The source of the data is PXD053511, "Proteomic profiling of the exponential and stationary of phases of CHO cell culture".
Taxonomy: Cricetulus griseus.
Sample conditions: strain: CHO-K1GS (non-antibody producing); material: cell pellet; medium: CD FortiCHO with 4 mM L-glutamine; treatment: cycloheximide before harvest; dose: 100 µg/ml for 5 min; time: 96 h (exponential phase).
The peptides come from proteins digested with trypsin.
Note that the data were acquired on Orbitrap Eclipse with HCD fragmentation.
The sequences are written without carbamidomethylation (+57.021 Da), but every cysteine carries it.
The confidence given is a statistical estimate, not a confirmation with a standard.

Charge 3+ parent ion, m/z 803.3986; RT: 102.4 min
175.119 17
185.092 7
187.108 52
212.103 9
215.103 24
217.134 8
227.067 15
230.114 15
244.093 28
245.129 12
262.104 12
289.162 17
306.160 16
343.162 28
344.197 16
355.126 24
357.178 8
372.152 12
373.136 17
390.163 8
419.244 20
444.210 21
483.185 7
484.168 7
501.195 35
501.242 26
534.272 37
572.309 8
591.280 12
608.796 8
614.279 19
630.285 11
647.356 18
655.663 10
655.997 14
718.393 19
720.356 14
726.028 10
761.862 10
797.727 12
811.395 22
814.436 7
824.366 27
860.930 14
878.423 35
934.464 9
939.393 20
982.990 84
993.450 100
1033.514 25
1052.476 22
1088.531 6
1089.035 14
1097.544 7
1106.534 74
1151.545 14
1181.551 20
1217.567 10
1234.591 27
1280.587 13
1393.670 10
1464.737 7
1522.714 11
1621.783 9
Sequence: DVQTPFVVELEVLDGHEPDGGR
Reliability: very strong, 99%
Monoisotopic mass: 2407.1656 Da; Explained intensity: 47%; Cleavages seen: 18 of 21; Stretches of unproven order: D1-V2, G15-H16, P18-D19
What each peak is:
- 175.12: y1+
- 289.16: y3+
- 501.24: y5+
- 630.29: y6+
- 824.37: y8+
- 939.39: y9+
- 1052.48: y10+
- 1151.55: y11+
- 1280.59: y12+
- 1393.67: y13+
- 1522.71: y14+
- 761.86: y14++
- 1621.78: y15+
- 811.40: y15++
- 860.93: y16++
- 934.46: y17++
- 982.99: y18++
- 1033.51: y19++
- 1097.54: y20++
- 215.10: b2+
- 343.16: b3+
- 444.21: b4+
- 1089.04: b20++
- 1088.53: y20-H2O++
- 187.11: a2+
- 797.73: parent-NH3+++
- 212.10: QT-H2O internal
- 217.13: PF-CO internal
- 230.11: QT internal
- 245.13: PF internal
- 344.20: PFV internal
- 572.31: PFVVE internal